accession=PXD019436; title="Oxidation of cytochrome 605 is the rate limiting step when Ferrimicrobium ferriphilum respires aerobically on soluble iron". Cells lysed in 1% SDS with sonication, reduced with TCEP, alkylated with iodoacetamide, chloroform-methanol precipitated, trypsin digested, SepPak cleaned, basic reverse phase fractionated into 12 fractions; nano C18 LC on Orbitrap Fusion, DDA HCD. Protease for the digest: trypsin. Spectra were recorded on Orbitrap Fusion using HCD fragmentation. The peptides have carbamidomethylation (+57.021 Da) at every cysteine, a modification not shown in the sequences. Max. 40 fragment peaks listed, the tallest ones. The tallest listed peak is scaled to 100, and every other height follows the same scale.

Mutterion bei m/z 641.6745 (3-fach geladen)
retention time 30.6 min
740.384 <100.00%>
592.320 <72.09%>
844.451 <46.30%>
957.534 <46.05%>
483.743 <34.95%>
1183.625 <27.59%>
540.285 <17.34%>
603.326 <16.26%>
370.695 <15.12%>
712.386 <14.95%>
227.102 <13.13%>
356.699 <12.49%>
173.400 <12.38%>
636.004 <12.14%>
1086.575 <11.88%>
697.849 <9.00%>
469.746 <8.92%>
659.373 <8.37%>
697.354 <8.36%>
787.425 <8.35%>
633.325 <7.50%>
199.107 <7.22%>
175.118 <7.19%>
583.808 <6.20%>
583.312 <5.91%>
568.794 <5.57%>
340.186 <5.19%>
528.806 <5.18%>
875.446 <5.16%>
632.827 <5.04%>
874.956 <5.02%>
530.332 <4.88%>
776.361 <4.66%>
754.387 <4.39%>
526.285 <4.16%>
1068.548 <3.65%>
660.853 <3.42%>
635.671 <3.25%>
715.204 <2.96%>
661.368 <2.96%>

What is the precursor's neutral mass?
1922.002 Da, i.e. (m/z − 1.00728) × 3.

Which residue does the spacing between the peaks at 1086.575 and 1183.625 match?
Spacing 97.050 -> proline (P), residue mass 97.053.

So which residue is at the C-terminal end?
R = arginine.

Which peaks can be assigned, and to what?
175.118  y1+ +R
530.332  y4+ +ILE
659.373  y5+ +E
787.425  y6+ +Q
844.451  y7+ +G
957.534  y8+ +L
1086.575  y9+ +E
1183.625  y10+ +P
592.320  y10++
660.853  y11++ +H
603.326  b5+
740.384  b6+ +H
370.695  b6++
483.743  b8++ +PE
540.285  b9++ +L
568.794  b10++ +G
632.827  b11++ +Q
697.354  b12++ +E
874.956  b15++ +ILE
583.312  y10-H2O++
583.808  y10-NH3++
712.386  a6+
635.671  precursor-H2O+++
636.004  precursor-NH3+++
199.107  internal PE-CO
227.102  internal PE
340.186  internal PEL
633.325  b11++ isotope
697.849  b12++ isotope

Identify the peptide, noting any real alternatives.
GREIFHPELGQEILER
Est. probability: 99%

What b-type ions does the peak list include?
b5, b6, b8, b9, b10, b11, b12 and b15.

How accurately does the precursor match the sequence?
By calculation the m/z is 641.6743, which means an error of +0.3 ppm.

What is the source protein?
Translation initiation factor IF-3 (infC, A0A0D8FSS1), residues 107 to 122.